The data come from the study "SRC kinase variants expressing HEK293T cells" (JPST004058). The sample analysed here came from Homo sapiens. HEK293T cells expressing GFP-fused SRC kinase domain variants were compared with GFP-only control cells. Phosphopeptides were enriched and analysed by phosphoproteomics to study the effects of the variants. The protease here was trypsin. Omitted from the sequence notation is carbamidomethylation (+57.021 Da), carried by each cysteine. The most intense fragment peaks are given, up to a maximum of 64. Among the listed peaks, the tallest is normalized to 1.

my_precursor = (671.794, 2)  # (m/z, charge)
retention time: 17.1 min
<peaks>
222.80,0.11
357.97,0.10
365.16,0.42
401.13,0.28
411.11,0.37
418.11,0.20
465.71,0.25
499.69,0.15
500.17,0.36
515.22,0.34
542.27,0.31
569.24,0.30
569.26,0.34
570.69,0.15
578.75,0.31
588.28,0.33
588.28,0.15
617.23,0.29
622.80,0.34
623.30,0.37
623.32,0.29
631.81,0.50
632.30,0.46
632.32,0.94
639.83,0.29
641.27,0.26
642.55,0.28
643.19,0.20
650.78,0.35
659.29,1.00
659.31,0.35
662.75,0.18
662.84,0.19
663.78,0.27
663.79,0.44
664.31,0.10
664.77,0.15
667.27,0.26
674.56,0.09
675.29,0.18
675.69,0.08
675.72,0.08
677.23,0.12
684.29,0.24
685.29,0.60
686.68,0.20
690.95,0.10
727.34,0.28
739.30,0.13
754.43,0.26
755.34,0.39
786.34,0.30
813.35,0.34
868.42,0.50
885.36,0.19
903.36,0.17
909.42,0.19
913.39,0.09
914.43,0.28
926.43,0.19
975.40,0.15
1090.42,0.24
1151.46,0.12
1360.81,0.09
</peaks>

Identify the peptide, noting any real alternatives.
PRDAEDAIY(ph)GR (0.99)

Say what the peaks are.
659.29 y5, 903.36 y7, 569.26 b5, 684.29 b6, 755.34 b7, 868.42 b8, 885.36 y7-H2O, 667.27 b6-NH3, 1151.46 b10-NH3, 727.34 a7, 622.80 prec-H3PO4^2+, 623.30 prec-H3PO4^2+ iso1

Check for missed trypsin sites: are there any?
1 skipped, after R2.

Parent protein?
Serine/arginine-rich splicing factor 9 (SRSF9, Q13242), residues 62 to 72.

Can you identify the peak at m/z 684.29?
The peak at m/z 684.29 is b6: the first 6 residues (PRDAED), charge 1+.

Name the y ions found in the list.
y5 and y7.